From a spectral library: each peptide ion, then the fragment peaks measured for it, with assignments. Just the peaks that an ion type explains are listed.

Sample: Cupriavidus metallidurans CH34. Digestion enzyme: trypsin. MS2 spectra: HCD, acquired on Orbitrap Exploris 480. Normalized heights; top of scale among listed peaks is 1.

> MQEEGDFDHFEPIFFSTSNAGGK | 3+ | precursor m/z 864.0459
204.133,0.110 = y2
243.080,0.299 = b2-NH3
260.106,0.651 = b2
261.156,0.315 = y3
332.194,0.244 = y4
389.151,0.104 = b3
446.243,0.119 = y5
533.272,0.221 = y6
634.313,0.269 = y7
721.349,0.560 = y8
731.784,0.111 = b12++
751.371,1.000 = y14++
868.410,0.456 = y9
1015.481,0.396 = y10
1225.625,0.600 = y12
Confidence: firm, 99%